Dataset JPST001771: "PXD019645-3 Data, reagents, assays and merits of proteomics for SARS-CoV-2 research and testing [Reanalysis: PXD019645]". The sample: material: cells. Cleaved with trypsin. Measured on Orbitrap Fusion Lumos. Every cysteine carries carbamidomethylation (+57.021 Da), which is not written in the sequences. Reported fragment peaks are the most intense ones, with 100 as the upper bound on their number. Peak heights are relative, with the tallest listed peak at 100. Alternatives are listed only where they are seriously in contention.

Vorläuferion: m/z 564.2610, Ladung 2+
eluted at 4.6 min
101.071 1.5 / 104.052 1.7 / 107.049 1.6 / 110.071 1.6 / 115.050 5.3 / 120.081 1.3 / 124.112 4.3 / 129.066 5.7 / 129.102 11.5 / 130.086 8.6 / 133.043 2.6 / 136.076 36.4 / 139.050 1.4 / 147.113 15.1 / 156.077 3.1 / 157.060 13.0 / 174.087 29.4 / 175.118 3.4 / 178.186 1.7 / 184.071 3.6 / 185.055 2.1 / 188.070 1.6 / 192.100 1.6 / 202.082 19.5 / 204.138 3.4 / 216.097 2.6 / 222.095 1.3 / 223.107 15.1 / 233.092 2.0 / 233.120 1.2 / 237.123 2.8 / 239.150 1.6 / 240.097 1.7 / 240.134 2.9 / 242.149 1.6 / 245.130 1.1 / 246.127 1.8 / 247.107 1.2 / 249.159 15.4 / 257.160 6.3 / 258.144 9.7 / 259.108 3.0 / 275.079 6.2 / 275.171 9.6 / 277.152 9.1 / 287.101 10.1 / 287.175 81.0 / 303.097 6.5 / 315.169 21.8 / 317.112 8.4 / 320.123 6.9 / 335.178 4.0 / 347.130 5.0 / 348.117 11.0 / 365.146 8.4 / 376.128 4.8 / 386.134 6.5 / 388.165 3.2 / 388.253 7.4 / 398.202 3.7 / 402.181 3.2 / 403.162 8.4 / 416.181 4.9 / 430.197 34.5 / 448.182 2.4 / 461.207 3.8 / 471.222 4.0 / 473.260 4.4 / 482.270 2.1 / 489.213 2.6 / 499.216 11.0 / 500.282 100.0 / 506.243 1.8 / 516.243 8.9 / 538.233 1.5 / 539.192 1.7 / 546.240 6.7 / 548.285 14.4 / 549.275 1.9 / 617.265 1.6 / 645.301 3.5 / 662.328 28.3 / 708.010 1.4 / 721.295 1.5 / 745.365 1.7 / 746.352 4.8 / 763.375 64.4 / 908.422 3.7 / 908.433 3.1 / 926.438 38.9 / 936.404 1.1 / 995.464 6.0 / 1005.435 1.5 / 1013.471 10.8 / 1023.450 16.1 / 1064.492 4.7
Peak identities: 147.113: y1 +K, 275.171: y2 +Q, 388.253: y3 +L, 548.285: y4 +C, 662.328: y5 +N, 763.375: y6 +T, 926.438: y7 +Y, 1013.471: y8 +S, 202.082: b2 +NS, 365.146: b3 +Y, 129.102: y1-H2O, 130.086: y1-NH3, 257.160: y2-H2O, 258.144: y2-NH3, 645.301: y5-NH3, 745.365: y6-H2O, 746.352: y6-NH3, 908.433: y7-H2O, 995.464: y8-H2O, 184.071: b2-H2O, 185.055: b2-NH3, 348.117: b3-NH3, 448.182: b4-H2O, 174.087: a2, 376.128: int(TNC), 388.165: int(NCL), 402.181: int(CLQ), 489.213: int(TNCL), 539.192: int(YTNC), 101.071: imm. Q, 133.043: imm. C(cam), 136.076: imm. Y
Best hit: NSYTNCLQK 0.99
Modified residues: only the fixed ones
Molecular formula: C46H74N14O17S
Calculated mass: 1126.5077 Da
Precursor error: -0.2 ppm
Intensity explained: 43%
Bond coverage: 8 of 8
Order taken from the database: none